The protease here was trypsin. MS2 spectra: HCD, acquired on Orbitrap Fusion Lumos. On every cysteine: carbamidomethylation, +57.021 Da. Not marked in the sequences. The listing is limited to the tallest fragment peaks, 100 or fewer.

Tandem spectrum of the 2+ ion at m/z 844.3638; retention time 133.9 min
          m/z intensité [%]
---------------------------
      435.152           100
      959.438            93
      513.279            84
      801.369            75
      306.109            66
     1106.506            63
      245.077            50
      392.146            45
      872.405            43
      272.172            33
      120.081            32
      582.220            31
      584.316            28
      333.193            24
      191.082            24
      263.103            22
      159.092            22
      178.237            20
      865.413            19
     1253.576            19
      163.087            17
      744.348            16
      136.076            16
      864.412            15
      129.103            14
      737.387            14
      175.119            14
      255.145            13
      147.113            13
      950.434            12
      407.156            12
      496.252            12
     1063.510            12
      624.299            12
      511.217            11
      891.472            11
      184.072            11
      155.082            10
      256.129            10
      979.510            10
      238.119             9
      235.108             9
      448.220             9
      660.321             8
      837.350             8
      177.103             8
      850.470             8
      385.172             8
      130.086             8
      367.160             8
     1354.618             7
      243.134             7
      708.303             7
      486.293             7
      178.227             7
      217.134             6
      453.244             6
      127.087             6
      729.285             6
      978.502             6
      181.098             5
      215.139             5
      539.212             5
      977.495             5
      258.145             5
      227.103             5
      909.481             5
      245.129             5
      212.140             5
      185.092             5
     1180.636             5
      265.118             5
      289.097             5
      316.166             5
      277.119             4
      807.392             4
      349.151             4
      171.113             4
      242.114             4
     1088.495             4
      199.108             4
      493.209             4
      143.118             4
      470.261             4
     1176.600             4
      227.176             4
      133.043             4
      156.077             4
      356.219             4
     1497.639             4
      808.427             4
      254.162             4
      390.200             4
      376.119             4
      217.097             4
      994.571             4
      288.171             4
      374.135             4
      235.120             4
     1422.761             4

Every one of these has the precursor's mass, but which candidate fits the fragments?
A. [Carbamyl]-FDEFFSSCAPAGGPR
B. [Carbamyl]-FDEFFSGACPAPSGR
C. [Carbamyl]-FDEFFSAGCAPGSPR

The answer is [Carbamyl]-FDEFFSAGCAPGSPR, option C.

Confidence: 90%
Peak annotations: 175.12 = y1; 272.17 = y2; 513.28 = y5; 584.32 = y6; 744.35 = y7; 801.37 = y8; 872.41 = y9; 959.44 = y10; 1106.51 = y11; 1253.58 = y12; 1497.64 = y14; 191.08 = b1; 306.11 = b2; 435.15 = b3; 582.22 = b4; 729.29 = b5; 254.16 = y2-18; 255.15 = y2-17; 496.25 = y5-17; 1088.50 = y11-18; 163.09 = a1; 407.16 = a3; 127.09 = int(PG-28); 155.08 = int(PG); 185.09 = int(SP); 217.10 = int(FS-18); 235.11 = int(FS); 242.11 = int(PGS); 245.08 = int(DE); 277.12 = int(EF); 289.10 = int(AGC); 374.14 = int(DEF-18); 392.15 = int(DEF); 511.22 = int(EFFS); 539.21 = int(DEFF); 120.08 = Imm-F; 133.04 = Imm-C(cam)